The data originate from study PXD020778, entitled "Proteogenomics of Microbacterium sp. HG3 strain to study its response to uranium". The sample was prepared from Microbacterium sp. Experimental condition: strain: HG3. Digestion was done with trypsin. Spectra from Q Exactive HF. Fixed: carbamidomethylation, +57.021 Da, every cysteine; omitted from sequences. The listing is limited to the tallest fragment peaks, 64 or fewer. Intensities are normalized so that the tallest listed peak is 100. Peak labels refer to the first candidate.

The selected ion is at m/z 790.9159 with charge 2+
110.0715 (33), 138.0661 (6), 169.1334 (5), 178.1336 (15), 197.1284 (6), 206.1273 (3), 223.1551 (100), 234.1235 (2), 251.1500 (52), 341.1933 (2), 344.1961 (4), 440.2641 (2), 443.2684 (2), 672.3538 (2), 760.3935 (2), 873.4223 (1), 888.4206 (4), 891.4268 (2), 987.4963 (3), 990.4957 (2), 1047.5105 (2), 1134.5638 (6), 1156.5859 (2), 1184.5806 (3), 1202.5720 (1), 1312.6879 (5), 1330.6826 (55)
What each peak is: Imm-H = 110.07, PV-CO internal = 169.13, PV internal = 197.13, a2 = 223.16, b2 = 251.15, y3 = 341.19, PVF internal = 344.20, y4 = 440.26, PVFV internal = 443.27, y6 = 672.35, y8 = 888.42, y9 = 987.50, y10 = 1134.56, y12-H2O = 1312.69, y12 = 1330.68
Candidates, best first:
- HIPVFVSETMVGHK | very high
Modifications: none; Calculated mass: 1579.8181 Da; Cleavages seen: 7 of 13; Precursor neutral mass: 1579.817 Da; Order not fixed by the main ion series: H1-I2, P3-V4, S7-E8, T9-M10, G12-K14